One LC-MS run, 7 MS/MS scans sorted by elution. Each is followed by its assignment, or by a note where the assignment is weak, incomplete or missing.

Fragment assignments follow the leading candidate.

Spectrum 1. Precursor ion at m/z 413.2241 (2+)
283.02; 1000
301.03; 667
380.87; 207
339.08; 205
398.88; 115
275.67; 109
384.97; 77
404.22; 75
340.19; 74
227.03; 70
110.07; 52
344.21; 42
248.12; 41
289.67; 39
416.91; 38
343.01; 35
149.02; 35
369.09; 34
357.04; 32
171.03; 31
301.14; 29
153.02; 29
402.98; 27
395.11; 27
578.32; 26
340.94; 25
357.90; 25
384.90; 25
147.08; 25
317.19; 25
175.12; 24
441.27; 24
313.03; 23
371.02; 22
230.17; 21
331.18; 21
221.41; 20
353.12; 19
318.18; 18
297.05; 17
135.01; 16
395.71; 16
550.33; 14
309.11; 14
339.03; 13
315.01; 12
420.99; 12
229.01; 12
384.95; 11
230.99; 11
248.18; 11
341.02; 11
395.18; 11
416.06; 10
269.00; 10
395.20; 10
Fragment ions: none
Proposed peptide: not identified

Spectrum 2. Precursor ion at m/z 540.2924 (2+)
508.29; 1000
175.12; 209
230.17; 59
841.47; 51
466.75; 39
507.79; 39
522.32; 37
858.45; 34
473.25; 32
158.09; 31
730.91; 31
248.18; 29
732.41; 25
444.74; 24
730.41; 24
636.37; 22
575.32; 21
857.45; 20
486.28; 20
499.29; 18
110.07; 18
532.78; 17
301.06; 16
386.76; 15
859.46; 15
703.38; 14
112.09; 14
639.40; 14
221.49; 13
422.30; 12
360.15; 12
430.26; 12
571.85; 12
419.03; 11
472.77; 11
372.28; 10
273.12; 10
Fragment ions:
175.12,y(1) +R
703.38,y(6)
158.09,y(1)-NH3
273.12,y(2)-NH3
360.15,y(3)-NH3
639.40,b(4)-CH4SO
841.47,b(6)-CH4SO
508.29,p-CH4SO++
112.09,Imm-R-NH3
230.17,tag ion
Proposed peptide: [TMT6plex]-M[Oxidation]LNVSDR (prob. 0.55) / other (prob. 0.45)

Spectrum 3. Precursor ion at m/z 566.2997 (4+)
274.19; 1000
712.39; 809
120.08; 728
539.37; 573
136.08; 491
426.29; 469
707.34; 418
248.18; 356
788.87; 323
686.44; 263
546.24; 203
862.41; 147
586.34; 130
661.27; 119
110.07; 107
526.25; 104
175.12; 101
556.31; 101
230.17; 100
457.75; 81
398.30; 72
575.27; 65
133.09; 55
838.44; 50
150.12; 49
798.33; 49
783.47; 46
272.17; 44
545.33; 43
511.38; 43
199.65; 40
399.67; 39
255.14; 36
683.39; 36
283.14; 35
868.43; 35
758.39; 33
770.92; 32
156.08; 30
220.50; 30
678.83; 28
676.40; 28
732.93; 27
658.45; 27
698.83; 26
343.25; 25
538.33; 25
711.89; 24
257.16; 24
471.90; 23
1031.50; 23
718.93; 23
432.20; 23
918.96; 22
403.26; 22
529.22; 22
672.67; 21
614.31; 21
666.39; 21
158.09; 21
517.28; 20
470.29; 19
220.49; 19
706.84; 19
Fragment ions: none
Proposed peptide: no peptide assigned

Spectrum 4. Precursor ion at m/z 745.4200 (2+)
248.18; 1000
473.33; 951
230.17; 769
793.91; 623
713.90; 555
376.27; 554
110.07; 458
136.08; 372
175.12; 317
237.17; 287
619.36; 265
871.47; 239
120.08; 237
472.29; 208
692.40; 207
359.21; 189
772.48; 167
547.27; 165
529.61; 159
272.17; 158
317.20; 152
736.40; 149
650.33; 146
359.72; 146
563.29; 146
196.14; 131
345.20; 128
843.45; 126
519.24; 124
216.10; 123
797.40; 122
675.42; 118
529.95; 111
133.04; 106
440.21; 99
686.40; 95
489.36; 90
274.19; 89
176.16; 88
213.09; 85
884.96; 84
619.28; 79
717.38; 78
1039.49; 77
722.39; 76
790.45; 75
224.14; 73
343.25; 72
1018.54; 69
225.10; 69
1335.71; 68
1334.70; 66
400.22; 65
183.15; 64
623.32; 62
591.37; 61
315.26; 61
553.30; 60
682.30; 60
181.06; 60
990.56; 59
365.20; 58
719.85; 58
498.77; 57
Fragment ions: none
Proposed peptide: unassigned

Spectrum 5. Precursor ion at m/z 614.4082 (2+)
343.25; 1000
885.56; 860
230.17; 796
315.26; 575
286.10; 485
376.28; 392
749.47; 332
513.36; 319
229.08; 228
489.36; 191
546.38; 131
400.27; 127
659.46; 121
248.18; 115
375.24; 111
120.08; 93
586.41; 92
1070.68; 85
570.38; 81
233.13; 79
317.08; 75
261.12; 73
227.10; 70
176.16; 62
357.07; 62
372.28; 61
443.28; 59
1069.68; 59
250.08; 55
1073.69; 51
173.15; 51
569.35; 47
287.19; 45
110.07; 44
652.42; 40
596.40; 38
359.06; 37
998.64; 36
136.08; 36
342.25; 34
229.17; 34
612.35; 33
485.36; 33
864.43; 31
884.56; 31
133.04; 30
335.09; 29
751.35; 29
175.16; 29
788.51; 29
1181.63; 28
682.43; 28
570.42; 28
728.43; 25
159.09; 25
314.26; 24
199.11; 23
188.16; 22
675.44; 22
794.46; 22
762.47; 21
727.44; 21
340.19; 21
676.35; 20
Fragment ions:
376.28,y(1) +K[TMT6plex]
489.36,y(2) +L
546.38,y(3) +G
659.46,y(4) +L
788.51,y(5) +E
885.56,y(6) +P
443.28,y(6)++
343.25,b(1) +[TMT6plex]-I
569.35,b(3) +PE
682.43,b(4) +L
315.26,a(1)
199.11,internal-PE-CO
227.10,internal-PE
340.19,internal-PEL
230.17,tag ion
Proposed peptide: [TMT6plex]-IPELGLK[TMT6plex] (prob. 0.90)
Elemental formula: C52[13C]8H104N10[15N]2O14
Explained intensity: 55%
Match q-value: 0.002

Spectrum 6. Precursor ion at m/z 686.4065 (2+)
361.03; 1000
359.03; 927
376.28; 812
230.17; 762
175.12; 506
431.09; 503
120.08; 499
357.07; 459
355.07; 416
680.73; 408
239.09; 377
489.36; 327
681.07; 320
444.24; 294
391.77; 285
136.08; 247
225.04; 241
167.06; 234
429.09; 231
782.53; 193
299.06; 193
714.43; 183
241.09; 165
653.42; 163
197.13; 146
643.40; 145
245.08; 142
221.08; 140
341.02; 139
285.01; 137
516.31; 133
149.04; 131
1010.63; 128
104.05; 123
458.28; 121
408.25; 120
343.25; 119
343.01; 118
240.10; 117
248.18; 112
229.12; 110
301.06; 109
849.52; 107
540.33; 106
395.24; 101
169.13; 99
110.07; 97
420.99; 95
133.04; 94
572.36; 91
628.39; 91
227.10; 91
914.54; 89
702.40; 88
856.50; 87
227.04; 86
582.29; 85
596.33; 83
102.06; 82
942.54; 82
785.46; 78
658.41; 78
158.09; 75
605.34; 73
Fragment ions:
175.12,y(1) +R
516.31,y(4) +ELV
914.54,y(8)
343.25,b(1) +[TMT6plex]-L
458.28,b(2) +D
628.39,b(4) +IG
856.50,b(6) +ID
158.09,y(1)-NH3
102.06,Imm-E
230.17,tag ion
Proposed peptide: [TMT6plex]-LDIGIDELVR (prob. 0.75) / other (prob. 0.25)

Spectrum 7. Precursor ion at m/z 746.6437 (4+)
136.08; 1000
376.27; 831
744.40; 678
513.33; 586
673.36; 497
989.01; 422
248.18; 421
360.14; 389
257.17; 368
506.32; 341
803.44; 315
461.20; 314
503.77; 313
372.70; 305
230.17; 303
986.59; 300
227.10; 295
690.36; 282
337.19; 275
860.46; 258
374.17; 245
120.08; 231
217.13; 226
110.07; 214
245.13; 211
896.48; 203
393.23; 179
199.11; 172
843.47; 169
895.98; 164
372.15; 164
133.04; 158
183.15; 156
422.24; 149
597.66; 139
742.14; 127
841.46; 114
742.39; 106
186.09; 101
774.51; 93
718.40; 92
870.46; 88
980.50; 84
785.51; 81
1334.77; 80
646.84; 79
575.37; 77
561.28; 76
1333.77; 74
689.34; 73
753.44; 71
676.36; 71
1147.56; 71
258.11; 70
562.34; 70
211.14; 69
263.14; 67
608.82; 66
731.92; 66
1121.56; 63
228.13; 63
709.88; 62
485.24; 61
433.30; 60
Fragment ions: none
Proposed peptide: no confident match

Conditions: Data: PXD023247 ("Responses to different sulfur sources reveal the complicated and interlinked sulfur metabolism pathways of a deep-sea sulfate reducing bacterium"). Sample from Oceanidesulfovibrio marinus. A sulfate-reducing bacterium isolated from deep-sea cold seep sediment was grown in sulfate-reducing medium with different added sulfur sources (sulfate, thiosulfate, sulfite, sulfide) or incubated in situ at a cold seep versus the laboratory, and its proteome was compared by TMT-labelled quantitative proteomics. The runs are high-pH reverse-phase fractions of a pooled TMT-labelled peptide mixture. Sample conditions: run type: fraction series; strain: CS1; material: cells. The digest was prepared with trypsin. For these measurements the instrument was Q Exactive Plus and fragmentation was done by HCD.